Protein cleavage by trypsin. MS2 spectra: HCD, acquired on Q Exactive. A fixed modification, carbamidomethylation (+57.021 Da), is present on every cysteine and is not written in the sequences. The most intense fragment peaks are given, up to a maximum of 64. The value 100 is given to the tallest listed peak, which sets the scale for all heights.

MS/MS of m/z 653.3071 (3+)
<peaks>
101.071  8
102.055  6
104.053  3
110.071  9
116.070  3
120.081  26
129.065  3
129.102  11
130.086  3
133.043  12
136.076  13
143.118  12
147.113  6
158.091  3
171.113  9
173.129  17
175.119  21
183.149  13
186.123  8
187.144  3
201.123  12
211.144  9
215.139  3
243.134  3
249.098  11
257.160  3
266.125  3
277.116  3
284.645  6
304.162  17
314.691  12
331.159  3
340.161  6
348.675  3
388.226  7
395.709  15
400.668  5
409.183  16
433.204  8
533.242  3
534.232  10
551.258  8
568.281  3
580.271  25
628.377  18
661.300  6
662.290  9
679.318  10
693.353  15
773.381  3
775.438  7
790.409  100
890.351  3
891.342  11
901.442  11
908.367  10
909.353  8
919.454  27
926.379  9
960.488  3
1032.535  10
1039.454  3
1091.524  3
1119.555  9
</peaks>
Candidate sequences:
1) QHIGDQCSIEPLFEER | 0.99
Molecular formula: C83H128N24O29S
Monoisotopic mass: 1956.9000 Da
Precursor mass error: -0.3 ppm
Explained intensity: 76%
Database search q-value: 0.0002
Observed mass: 1956.899 Da
Annotated peaks: 101.071: a1, 102.055: imm(E), 110.071: imm(H), 120.081: imm(F), 133.043: imm(C(cam)), 143.118: int. IG-CO, 158.091: y1-NH3, 171.113: int. IG, 173.129: int. SI-CO, 175.119: y1, 183.149: int. PL-CO, 201.123: int. SI, 211.144: int. PL, 215.139: int. IE-CO, 243.134: int. IE, 249.098: b2-NH3, 266.125: b2, 277.116: int. FE, 304.162: y2, 331.159: b6-H2O^2, 340.161: b6^2, 395.709: y6^2, 433.204: y3, 533.242: b5-H2O, 534.232: b5-NH3, 551.258: b5, 580.271: y4, 661.300: b6-H2O, 662.290: b6-NH3, 679.318: b6, 693.353: y5, 773.381: y6-NH3, 790.409: y6, 901.442: y7-H2O, 908.367: b8-H2O, 909.353: b8-NH3, 919.454: y7, 926.379: b8, 1032.535: y8, 1039.454: b9